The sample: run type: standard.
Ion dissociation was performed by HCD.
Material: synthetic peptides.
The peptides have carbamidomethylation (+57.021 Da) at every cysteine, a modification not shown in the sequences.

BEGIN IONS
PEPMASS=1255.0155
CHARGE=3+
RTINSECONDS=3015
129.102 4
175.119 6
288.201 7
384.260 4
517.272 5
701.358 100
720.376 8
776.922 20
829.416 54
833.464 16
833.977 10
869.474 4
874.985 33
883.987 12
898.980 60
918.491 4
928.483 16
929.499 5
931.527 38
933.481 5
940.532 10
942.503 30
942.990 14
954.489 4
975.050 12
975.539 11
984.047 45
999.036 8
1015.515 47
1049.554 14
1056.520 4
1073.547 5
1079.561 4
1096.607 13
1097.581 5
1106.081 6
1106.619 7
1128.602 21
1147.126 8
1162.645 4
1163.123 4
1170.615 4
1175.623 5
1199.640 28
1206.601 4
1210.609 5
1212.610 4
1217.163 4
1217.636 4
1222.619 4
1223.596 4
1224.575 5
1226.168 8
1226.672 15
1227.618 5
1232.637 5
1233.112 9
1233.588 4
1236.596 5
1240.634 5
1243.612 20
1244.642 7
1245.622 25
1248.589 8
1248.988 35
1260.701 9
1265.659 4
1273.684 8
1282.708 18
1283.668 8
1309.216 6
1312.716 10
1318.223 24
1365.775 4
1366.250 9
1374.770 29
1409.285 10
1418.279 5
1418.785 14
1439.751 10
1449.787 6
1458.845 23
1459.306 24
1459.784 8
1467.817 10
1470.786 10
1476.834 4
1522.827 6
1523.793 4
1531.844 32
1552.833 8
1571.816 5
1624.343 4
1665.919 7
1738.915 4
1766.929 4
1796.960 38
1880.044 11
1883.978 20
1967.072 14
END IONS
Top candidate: IAAKPYEEQVNPVLLTLSPQTGTLALSVQPSGGDIR
Posterior probability: 99%
Lower-ranked matches: none
Mods: none
Chemical formula: C167H276N44O54
Precursor error: +1.1 ppm
Peak annotations: y1 (175.119), y2 (288.201), y5 (517.272), y7 (701.358), y8 (829.416), y9 (928.483), y10 (1015.515), y11 (1128.602), y12 (1199.640), y13 (1312.716), y15 (1470.786), y16 (1571.816), y18 (1796.960), y18^2 (898.980), y19 (1883.978), y19^2 (942.503), y20^2 (999.036), y21^2 (1049.554), y23^2 (1162.645), y25^2 (1260.701), b4 (384.260), b13 (1439.751), b13^2 (720.376), b14 (1552.833), b14^2 (776.922), b15 (1665.919), b15^2 (833.464), b16^2 (883.987), b17 (1880.044), b17^2 (940.532), b18 (1967.072), b18^2 (984.047), b20^2 (1096.607), b21^2 (1147.126), b22^2 (1175.623), b23^2 (1226.168), b24^2 (1282.708), b25^2 (1318.223), b26^2 (1374.770), b27^2 (1418.279), b28^2 (1467.817), b29^2 (1531.844), y19-H2O^2 (933.481), y22-NH3^2 (1097.581), b16-H2O^2 (874.985), b17-H2O^2 (931.527), b18-H2O^2 (975.050), b18-NH3^2 (975.539), b23-H2O^2 (1217.163), b23-NH3^2 (1217.636), b24-H2O^2 (1273.684), b25-H2O^2 (1309.216), b26-H2O^2 (1365.775), b26-NH3^2 (1366.250), b27-H2O^2 (1409.285), b28-NH3^2 (1459.306), b29-H2O^2 (1522.827), b23^2 iso1 (1226.672), b27^2 iso1 (1418.785)